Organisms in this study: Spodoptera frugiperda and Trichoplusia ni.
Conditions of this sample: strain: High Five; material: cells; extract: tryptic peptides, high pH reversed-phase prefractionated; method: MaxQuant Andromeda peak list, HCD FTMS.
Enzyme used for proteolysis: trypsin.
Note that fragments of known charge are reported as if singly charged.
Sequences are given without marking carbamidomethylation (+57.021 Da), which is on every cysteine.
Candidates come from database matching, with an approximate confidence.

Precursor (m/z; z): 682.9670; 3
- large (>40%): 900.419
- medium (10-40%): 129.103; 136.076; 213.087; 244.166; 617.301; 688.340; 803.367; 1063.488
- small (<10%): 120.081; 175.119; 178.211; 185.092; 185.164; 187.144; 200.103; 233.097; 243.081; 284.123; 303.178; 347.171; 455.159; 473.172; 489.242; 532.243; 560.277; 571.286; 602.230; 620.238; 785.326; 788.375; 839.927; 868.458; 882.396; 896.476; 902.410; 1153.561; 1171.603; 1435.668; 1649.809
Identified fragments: 120.081 -> immonium F; 136.076 -> immonium Y; 175.119 -> y1; 185.092 -> int PD-CO; 200.103 -> int AQ; 213.087 -> int PD; 233.097 -> a2; 243.081 -> b2-H2O; 284.123 -> int PDA; 303.178 -> y3; 347.171 -> int FAQ; 473.172 -> b4-H2O; 489.242 -> y5; 532.243 -> y11^2; 560.277 -> y6; 617.301 -> y7; 620.238 -> b5-H2O; 688.340 -> y8; 785.326 -> b6; 803.367 -> y9; 900.419 -> y10; 1063.488 -> y11
Match: EMETFFAQYPDAGAGEGAR, confident, 99%
Elemental formula: C89H127N23O31S; Theoretical neutral mass: 2045.8789 Da; Share of listed intensity explained: 78%; Cleavages seen: 10 of 18; Observed mass: 2045.879 Da; Stretches of unproven order: E1-F6, A7-Q8, G15-E16, G17-A18